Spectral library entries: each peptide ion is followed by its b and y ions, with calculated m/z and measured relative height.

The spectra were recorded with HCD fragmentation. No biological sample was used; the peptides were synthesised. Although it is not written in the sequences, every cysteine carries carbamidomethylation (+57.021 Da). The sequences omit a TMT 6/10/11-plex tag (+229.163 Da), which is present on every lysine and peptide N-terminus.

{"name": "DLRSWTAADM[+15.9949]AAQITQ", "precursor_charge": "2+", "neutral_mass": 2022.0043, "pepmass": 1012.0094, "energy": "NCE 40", "peakList": [[147.076, 17, "y1"], [248.124, 19, "y2"], [345.197, 18, "b1"], [458.281, 3, "b2"], [565.811, 7, "b8²⁺"], [614.382, 2, "b3"], [623.325, 100, "b9²⁺"], [696.843, 18, "b10²⁺"], [701.414, 2, "b4"], [732.361, 8, "b11²⁺"], [767.880, 5, "b12²⁺"], [831.909, 1, "b13²⁺"], [887.494, 1, "b5"], [1059.578, 2, "b7"], [1130.616, 2, "b8"], [1245.642, 14, "b9"]]}

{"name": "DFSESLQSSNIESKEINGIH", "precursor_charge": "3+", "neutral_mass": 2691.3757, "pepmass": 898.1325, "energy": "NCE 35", "peakList": [[156.077, 100, "y1"], [269.161, 5, "y2"], [326.182, 7, "y3"], [345.197, 16, "b1"], [440.225, 7, "y4"], [492.266, 7, "b2"], [563.825, 3, "y8²⁺"], [579.298, 3, "b3"], [708.340, 17, "b4"], [795.372, 29, "b5"], [908.456, 20, "b6"], [1006.023, 5, "b14²⁺"], [1036.515, 15, "b7"], [1070.544, 15, "b15²⁺"], [1123.547, 4, "b8"], [1126.642, 5, "y8"], [1127.086, 5, "b16²⁺"], [1184.108, 6, "b17²⁺"], [1212.618, 14, "b18²⁺"], [1255.684, 8, "y9"], [1269.160, 7, "b19²⁺"], [1324.622, 4, "b10"], [1656.875, 2, "y13"]]}

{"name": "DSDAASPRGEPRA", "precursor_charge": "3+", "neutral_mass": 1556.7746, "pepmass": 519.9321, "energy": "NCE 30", "peakList": [[343.209, 57, "y3"], [345.197, 2, "b1"], [391.717, 1, "y7²⁺"], [470.752, 5, "y9²⁺"], [506.270, 47, "y10²⁺"], [515.262, 3, "b8²⁺"], [529.273, 3, "y5"], [543.773, 3, "b9²⁺"], [547.256, 28, "b3"], [607.300, 5, "y12²⁺"], [608.294, 100, "b10²⁺"], [618.293, 7, "b4"], [656.820, 1, "b11²⁺"], [689.330, 8, "b5"], [776.362, 4, "b6"]]}

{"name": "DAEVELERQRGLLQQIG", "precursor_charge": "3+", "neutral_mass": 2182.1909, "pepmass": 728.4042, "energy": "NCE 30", "peakList": [[189.123, 28, "y2"], [317.182, 10, "y3"], [345.197, 45, "b1"], [416.234, 11, "b2"], [445.241, 4, "y4"], [545.277, 46, "b3"], [558.325, 2, "y5"], [584.849, 75, "y10²⁺"], [586.311, 24, "b8²⁺"], [644.345, 23, "b4"], [649.370, 4, "y11²⁺"], [650.341, 6, "b9²⁺"], [705.912, 100, "y12²⁺"], [756.902, 2, "b11²⁺"], [770.434, 3, "y13²⁺"], [773.388, 48, "b5"], [813.444, 3, "b12²⁺"], [819.968, 32, "y14²⁺"], [869.986, 5, "b13²⁺"], [884.489, 8, "y15²⁺"], [886.472, 6, "b6"], [920.008, 34, "y16²⁺"], [998.045, 4, "b15²⁺"]]}

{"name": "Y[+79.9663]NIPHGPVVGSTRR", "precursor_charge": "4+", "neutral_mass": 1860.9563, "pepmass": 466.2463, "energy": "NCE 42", "peakList": [[175.119, 36, "y1"], [260.154, 1, "y4²⁺"], [288.664, 3, "y5²⁺"], [331.220, 1, "y2"], [338.198, 6, "y6²⁺"], [355.869, 10, "y10³⁺"], [387.733, 4, "y7²⁺"], [432.268, 1, "y3"], [436.259, 18, "y8²⁺"], [464.770, 49, "y9²⁺"], [467.723, 6, "b5²⁺"], [473.200, 22, "b1"], [496.234, 7, "b6²⁺"], [519.300, 6, "y4"], [533.299, 14, "y10²⁺"], [544.760, 1, "b7²⁺"], [576.321, 9, "y5"], [581.826, 8, "y11²⁺"], [587.243, 100, "b2"], [594.294, 2, "b8²⁺"], [672.339, 36, "b10²⁺"], [675.390, 6, "y6"], [700.327, 38, "b3"], [774.458, 2, "y7"], [797.380, 1, "b4"], [871.511, 2, "y8"], [928.532, 3, "y9"]]}

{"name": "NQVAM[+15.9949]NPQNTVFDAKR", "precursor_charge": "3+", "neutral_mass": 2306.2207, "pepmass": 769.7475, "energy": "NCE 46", "peakList": [[175.119, 33, "y1"], [302.211, 23, "y3²⁺"], [344.213, 50, "b1"], [359.724, 1, "y4²⁺"], [433.258, 1, "y5²⁺"], [472.272, 100, "b2"], [482.793, 3, "y6²⁺"], [532.377, 3, "y2"], [533.316, 1, "y7²⁺"], [571.340, 57, "b3"], [590.338, 1, "y8²⁺"], [603.414, 31, "y3"], [642.377, 52, "b4"], [654.367, 2, "y9²⁺"], [702.893, 4, "y10²⁺"], [718.441, 5, "y4"], [789.413, 4, "b5"], [865.509, 8, "y5"], [903.456, 3, "b6"], [964.578, 5, "y6"], [1065.625, 4, "y7"], [1179.668, 4, "y8"], [1404.780, 3, "y10"]]}